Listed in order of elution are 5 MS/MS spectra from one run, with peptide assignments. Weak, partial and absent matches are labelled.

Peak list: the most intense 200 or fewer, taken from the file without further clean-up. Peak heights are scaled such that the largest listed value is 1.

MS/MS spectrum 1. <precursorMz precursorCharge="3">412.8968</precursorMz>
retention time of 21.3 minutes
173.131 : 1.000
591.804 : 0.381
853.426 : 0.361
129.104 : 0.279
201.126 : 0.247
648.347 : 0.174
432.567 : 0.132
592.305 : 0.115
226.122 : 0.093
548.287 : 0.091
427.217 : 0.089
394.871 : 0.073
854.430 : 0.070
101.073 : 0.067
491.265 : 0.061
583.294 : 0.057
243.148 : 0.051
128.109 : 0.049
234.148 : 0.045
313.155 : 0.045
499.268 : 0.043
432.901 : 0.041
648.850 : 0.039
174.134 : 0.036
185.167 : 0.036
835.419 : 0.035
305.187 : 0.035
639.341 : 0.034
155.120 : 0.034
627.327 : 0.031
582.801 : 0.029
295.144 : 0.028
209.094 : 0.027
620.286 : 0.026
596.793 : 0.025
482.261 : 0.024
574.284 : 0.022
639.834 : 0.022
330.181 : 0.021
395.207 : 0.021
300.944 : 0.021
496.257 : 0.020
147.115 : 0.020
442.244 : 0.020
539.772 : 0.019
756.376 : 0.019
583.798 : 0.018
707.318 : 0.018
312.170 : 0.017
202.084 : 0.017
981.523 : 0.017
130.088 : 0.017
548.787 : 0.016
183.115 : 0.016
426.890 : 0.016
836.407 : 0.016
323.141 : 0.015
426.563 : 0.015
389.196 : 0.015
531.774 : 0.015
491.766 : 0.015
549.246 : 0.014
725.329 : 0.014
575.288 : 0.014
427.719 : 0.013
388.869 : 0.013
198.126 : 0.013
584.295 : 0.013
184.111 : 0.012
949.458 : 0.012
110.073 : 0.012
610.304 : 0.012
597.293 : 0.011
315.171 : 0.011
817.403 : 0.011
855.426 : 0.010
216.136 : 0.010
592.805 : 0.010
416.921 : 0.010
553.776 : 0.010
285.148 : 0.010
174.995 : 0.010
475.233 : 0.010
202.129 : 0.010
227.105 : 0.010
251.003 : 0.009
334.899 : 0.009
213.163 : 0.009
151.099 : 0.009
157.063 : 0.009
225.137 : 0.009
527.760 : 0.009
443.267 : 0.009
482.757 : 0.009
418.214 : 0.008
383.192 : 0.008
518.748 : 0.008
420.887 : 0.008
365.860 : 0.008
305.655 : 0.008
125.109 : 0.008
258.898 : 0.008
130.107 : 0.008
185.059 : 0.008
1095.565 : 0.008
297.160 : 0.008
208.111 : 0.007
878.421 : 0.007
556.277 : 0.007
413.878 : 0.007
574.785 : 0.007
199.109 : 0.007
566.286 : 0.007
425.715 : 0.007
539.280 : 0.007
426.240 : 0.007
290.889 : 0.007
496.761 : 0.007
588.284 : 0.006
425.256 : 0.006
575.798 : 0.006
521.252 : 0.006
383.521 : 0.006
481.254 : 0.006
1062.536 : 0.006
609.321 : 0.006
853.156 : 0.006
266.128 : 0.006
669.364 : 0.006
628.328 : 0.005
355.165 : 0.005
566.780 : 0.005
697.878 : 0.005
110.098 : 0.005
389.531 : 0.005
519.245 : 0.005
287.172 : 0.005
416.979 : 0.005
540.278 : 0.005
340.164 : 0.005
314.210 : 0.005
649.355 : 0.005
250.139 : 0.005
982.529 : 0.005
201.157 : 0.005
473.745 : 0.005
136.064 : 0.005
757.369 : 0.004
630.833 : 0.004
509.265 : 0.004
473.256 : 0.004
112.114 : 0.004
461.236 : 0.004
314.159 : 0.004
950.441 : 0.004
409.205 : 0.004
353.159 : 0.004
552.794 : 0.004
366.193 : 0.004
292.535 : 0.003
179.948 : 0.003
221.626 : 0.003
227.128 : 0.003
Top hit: unidentified

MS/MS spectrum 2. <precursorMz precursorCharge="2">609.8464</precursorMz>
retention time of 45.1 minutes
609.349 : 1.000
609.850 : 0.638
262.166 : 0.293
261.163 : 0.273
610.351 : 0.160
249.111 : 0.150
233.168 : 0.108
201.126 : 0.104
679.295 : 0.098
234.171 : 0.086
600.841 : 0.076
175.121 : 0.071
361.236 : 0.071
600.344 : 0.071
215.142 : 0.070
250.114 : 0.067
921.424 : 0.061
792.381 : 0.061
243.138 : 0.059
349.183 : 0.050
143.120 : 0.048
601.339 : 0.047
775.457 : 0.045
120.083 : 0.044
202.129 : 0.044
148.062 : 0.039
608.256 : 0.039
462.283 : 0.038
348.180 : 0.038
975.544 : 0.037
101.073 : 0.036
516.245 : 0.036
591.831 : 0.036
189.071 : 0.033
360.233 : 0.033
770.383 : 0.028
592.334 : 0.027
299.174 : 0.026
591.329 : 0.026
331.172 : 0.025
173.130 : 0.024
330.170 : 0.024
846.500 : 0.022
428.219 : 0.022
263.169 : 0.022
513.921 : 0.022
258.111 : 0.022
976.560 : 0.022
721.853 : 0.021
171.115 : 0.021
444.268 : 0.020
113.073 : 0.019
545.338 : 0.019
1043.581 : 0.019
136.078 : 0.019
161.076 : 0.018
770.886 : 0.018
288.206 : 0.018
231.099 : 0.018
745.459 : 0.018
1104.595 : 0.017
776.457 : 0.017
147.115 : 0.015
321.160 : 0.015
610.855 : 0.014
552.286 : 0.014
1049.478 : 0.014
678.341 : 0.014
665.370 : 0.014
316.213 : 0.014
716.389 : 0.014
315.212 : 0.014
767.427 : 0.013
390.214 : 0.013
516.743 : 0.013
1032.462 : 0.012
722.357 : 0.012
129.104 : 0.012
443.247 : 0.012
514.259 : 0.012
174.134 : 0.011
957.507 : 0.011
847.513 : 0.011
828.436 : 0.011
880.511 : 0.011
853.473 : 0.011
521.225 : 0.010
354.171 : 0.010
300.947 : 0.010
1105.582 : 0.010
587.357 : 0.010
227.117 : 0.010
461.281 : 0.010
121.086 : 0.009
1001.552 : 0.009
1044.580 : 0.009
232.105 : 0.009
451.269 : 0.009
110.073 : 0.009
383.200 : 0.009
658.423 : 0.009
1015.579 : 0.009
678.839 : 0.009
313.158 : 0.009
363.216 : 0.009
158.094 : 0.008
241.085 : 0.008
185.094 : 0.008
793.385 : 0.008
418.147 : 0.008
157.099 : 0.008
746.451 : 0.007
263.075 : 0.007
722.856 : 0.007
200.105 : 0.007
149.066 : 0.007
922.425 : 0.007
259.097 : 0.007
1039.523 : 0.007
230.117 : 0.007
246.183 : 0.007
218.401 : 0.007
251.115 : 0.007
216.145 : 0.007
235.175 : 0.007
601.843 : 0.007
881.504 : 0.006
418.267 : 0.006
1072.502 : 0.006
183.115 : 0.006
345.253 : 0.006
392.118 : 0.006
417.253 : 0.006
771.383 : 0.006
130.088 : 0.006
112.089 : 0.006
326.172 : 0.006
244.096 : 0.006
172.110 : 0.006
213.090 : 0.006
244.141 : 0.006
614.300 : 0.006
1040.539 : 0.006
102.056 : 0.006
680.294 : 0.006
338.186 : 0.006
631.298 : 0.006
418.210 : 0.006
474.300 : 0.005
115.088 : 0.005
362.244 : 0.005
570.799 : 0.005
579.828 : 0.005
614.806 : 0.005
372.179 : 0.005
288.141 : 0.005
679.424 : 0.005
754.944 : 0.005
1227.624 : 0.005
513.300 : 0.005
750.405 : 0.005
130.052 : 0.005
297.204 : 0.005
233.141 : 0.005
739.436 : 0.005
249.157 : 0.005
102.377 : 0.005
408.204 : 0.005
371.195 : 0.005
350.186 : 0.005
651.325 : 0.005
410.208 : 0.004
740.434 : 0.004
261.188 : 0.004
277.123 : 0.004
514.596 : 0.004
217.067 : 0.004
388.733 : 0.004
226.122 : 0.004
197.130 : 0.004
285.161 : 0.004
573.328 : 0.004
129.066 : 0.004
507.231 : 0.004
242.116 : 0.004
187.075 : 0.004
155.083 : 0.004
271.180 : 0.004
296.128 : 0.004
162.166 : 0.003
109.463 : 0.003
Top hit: unknown

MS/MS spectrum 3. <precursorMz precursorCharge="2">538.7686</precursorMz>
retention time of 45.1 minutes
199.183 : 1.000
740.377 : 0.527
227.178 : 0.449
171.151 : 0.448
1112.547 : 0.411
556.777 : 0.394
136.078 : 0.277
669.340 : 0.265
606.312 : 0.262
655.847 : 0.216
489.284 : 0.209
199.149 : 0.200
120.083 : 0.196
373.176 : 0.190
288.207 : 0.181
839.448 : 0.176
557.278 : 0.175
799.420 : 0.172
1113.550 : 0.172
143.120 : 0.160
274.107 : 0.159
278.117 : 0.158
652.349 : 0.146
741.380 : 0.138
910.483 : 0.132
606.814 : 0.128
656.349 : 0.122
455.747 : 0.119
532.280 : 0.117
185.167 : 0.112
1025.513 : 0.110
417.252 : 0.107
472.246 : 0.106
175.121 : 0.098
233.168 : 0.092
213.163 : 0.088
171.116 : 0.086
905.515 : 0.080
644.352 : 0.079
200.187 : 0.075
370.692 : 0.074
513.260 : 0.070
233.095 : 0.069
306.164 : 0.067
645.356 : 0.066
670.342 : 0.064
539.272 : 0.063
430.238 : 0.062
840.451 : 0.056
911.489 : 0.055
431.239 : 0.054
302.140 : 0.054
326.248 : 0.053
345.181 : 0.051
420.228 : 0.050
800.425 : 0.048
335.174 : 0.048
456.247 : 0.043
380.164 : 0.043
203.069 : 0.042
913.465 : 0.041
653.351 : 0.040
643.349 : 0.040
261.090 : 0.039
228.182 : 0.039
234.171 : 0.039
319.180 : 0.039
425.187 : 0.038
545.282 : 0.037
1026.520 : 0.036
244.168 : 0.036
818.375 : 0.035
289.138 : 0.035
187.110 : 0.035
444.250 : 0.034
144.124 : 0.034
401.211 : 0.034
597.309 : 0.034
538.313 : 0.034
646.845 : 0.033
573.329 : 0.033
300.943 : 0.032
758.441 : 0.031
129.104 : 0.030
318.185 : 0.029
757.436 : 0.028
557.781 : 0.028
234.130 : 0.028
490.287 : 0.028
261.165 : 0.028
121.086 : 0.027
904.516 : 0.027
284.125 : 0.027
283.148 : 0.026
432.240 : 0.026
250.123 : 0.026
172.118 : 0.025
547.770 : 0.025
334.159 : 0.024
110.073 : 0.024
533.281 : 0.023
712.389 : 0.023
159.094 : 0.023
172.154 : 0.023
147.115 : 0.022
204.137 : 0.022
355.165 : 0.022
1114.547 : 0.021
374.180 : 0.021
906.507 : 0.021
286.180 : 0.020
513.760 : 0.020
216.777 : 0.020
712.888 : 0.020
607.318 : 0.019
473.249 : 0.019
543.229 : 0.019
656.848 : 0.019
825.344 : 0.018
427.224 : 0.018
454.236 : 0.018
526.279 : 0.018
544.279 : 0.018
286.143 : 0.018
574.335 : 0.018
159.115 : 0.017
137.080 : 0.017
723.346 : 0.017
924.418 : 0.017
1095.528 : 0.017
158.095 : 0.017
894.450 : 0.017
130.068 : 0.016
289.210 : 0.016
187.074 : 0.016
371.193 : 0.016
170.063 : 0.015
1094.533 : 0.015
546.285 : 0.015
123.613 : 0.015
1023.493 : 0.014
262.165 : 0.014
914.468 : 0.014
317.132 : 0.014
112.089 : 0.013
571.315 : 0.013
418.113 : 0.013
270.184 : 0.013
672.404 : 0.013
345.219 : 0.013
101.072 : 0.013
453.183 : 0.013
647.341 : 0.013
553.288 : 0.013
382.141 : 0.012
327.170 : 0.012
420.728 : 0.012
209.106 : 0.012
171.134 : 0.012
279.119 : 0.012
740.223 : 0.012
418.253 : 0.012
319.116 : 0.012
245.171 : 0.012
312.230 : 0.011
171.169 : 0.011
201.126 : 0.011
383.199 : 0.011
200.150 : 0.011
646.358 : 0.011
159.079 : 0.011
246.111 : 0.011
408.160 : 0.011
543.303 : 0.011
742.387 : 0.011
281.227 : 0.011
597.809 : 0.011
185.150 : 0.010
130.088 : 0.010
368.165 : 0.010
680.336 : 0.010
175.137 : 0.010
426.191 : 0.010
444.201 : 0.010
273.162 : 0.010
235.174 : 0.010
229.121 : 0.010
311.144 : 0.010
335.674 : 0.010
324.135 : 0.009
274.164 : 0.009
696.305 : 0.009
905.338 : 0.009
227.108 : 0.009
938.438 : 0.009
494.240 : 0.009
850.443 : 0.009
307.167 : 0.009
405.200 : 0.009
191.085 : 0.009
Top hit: YNFYGISGR (medium, 75%)
Fragment ions:
136.078  immonium Y
489.284  y5
120.083  immonium F
799.420  y7
278.117  b2
652.349  y6
175.121  y1
800.425  y7 13C
913.465  y8
653.351  y6 13C
261.090  b2-NH3
319.180  y3
425.187  b3
490.287  y5 13C
121.086  immonium F 13C
250.123  a2
137.080  immonium Y 13C
158.095  y1-NH3
914.468  y8 13C
112.089  immonium R-NH3
279.119  b2 13C
408.160  b3-NH3
426.191  b3 13C
Further peaks fit a co-eluting peptide: AVFIVNPEGK, charge 2, m/z 537.31; its peaks: y1 147.115, b2 171.116, y2 204.137, b3 318.185, y4 430.238, y5 544.279, y6 643.349

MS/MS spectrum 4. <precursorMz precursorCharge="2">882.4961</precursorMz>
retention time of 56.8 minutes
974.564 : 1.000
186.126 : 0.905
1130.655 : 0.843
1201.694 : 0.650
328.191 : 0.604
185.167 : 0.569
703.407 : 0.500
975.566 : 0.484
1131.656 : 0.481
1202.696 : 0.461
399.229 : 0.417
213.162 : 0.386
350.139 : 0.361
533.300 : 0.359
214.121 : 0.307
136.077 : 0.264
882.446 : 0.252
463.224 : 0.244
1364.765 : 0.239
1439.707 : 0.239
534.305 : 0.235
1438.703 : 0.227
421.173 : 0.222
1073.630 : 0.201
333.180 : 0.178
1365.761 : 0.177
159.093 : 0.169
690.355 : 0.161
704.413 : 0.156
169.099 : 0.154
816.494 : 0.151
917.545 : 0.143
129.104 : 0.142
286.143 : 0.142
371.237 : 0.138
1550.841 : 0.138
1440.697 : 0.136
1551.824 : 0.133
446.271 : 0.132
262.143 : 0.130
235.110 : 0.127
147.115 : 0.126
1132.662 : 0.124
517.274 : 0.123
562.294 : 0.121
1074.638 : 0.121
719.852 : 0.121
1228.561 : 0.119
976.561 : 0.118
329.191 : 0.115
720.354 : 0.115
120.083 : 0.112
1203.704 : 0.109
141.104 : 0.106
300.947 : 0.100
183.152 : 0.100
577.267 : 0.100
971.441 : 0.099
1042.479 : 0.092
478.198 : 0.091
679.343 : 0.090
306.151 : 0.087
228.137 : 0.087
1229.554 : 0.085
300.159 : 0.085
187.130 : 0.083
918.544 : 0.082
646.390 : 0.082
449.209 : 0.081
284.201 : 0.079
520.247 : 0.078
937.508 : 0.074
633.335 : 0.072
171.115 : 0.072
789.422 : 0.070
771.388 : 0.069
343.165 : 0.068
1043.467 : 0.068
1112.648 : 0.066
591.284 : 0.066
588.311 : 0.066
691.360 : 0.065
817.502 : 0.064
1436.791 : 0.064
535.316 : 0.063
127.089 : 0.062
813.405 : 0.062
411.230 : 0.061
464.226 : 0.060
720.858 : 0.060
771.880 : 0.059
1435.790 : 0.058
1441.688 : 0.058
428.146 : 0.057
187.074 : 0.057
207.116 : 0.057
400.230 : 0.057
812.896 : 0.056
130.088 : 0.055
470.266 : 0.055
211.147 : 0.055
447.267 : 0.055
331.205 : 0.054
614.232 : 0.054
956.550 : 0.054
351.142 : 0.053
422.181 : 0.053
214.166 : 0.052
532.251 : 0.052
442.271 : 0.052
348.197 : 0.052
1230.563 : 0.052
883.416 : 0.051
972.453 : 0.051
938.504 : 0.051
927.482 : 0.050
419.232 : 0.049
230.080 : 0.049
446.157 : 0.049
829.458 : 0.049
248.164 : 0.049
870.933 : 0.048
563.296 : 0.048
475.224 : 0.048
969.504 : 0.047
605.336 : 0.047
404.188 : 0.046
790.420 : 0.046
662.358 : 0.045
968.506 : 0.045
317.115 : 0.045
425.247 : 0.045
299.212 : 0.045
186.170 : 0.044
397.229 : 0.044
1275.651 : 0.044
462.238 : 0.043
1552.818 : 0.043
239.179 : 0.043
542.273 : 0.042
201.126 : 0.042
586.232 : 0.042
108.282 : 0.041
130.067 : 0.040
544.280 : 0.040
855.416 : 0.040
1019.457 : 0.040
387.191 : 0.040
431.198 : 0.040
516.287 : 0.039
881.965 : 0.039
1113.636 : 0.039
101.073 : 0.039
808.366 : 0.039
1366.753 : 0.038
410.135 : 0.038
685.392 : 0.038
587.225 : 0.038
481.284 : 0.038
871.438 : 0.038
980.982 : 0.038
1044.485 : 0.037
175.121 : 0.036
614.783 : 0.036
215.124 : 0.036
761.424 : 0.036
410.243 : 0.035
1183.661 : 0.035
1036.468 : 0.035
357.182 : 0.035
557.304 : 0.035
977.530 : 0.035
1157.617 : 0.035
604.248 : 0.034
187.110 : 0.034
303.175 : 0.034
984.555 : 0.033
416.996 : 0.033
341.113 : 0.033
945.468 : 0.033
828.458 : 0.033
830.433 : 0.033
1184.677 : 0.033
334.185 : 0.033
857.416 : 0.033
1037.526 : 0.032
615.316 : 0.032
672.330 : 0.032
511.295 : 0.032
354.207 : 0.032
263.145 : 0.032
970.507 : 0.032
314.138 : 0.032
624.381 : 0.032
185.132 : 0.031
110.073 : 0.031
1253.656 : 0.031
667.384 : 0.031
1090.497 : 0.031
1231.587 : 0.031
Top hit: unknown

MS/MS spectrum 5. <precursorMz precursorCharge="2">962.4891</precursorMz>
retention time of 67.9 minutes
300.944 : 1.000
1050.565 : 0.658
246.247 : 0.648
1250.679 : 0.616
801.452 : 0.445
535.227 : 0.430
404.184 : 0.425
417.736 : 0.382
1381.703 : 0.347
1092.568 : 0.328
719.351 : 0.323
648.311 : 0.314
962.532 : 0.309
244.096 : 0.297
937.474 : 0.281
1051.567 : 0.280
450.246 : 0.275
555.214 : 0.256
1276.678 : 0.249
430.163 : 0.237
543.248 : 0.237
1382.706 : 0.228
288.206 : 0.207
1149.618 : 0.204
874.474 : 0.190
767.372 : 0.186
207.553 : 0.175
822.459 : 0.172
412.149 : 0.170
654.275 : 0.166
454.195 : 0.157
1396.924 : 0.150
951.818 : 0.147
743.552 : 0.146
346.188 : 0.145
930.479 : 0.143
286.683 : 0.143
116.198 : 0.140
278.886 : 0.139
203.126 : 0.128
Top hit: DAGADLMTVIDSATIATMK (fairly high, 90%)
Fragment ions:
1050.565  y10
1250.679  y12
244.096  b3
937.474  y9
1051.567  y10 13C
450.246  y4
430.163  b5
543.248  b6
1149.618  y11
822.459  y8
412.149  b5-H2O

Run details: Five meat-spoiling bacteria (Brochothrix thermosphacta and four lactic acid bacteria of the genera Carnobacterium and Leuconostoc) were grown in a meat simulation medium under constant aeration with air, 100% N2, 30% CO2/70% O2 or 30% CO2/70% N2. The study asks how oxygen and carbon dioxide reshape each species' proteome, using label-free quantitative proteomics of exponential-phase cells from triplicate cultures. Experimental condition: material: bacterial cells; medium: meat simulation medium; time: exponential growth phase. Digestion: trypsin. Which instrument and fragmentation? Q Exactive HF-X and HCD.